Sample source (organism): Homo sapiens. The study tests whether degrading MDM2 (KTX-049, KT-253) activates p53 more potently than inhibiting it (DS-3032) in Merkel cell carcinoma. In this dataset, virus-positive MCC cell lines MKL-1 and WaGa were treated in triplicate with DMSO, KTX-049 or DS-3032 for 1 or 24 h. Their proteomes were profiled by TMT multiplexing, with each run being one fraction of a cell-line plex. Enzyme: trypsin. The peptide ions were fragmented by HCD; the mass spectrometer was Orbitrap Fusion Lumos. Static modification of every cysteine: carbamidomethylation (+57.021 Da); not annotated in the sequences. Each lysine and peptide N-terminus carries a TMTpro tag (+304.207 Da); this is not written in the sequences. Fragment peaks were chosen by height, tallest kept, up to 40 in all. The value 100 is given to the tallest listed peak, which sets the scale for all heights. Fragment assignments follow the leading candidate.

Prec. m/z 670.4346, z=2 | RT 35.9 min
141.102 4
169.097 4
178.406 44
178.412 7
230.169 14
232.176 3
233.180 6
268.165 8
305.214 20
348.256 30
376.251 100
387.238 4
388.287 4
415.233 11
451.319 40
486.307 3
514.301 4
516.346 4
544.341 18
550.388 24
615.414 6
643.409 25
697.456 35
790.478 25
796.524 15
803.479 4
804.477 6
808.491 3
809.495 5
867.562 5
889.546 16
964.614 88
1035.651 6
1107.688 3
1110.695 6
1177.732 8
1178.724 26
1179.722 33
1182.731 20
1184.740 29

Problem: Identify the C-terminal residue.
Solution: K, that is, lysine.

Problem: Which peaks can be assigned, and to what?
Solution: 451.319 (y1 +K); 550.388 (y2 +V); 697.456 (y3 +F); 796.524 (y4 +V); 867.562 (y5 +A); 964.614 (y6 +P); 376.251 (b1 +A); 544.341 (b3 +PA); 643.409 (b4 +V); 790.478 (b5 +F); 889.546 (b6 +V); 348.256 (a1); 516.346 (a3); 615.414 (a4); 141.102 (internal PA-CO); 169.097 (internal PA); 268.165 (internal PAV); 415.233 (internal PAVF); 514.301 (internal PAVFV); 305.214 (cleaved tag)

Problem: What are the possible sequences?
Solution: APAVFVK
Certainty: 99%